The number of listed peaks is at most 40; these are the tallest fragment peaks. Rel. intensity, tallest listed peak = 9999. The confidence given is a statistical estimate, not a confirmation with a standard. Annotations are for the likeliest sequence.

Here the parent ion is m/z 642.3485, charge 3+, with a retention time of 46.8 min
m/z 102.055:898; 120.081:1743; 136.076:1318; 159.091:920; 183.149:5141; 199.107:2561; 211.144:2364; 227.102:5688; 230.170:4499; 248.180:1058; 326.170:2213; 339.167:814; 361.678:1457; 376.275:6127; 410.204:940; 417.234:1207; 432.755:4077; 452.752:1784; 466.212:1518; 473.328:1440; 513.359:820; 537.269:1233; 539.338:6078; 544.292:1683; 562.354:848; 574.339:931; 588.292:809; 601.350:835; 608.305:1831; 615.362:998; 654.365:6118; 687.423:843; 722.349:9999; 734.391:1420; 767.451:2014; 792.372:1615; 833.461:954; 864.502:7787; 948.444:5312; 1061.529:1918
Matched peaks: 376.28 = y1 +K[+229.1629], 539.34 = y2 +Y, 654.37 = y3 +D, 767.45 = y4 +L, 864.50 = y5 +P, 432.76 = y5^2, 537.27 = b2 +[+229.1629]-FC[+57.0215], 608.31 = b3 +A, 722.35 = b4 +N, 948.44 = b6 +PE, 1061.53 = b7 +L, 183.15 = int(LP-28), 199.11 = int(PE-28), 211.14 = int(LP), 227.10 = int(PE), 326.17 = int(PLD), 102.06 = E immonium, 120.08 = F immonium, 136.08 = Y immonium, 230.17 = whole tag
Call: [+229.1629]-FC[+57.0215]ANPELPLDYK[+229.1629] [secure]
Modified residues: a TMT 6/10/11-plex tag on the N-terminus, carbamidomethylation on C2 and a TMT 6/10/11-plex tag on K12 | Elemental formula: C83[13C]8H139N17[15N]2O24S | Monoisotopic mass: 1924.0170 Da | Precursor mass error: +3.5 ppm | Explained intensity: 78% | Cleavages seen: 9 of 11 | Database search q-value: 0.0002 | Precursor neutral mass: 1924.024 Da | Residues the ladder does not order: F1-C2, P5-E6

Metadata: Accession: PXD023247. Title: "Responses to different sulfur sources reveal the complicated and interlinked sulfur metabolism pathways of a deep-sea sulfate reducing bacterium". Sample species: Oceanidesulfovibrio marinus. Experimental condition: run type: fraction series; strain: CS1; material: cells. Digestion of the proteins employed trypsin. The mass spectrometer used was Q Exactive Plus, with HCD as the fragmentation method.